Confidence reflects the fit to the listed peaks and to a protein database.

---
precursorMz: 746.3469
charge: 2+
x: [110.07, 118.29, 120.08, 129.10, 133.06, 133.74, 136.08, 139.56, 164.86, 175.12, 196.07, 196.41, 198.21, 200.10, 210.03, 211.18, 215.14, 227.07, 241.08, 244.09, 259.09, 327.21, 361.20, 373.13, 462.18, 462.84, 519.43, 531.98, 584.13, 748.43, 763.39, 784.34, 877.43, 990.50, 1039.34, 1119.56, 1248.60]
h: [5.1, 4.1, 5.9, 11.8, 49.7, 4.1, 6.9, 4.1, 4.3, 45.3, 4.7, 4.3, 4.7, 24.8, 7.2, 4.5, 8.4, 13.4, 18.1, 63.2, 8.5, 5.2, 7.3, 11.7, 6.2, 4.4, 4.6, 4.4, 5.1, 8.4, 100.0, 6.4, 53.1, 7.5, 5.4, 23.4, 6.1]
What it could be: {"DQEELNPYAAWR": 0.99}
Chemical formula: C66H94N18O22
Theoretical neutral mass: 1490.6790 Da
Mass error: +0.2 ppm
Explained intensity: 65%
Backbone bonds with an ion: 7 of 11
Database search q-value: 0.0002
Source protein: Mitochondrial import inner membrane translocase subunit TIM44 (Timm44, O35857)
Assigned peaks: y1+ 175.12 | y2+ 361.20 | y6+ 763.39 | y7+ 877.43 | y8+ 990.50 | y9+ 1119.56 | y10+ 1248.60 | b2+ 244.09 | b3+ 373.13 | b2-NH3+ 227.07 | int(EE-H2O) 241.08 | int(EE) 259.09 | imm. Y 136.08

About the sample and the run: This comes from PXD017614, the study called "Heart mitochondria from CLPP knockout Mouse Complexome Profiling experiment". The sample comes from Mus musculus. Digestion protease: trypsin. The measurements were made on Q Exactive. Peaks come from MaxQuant's processed lists, in which most multiply charged fragments are given as 1+.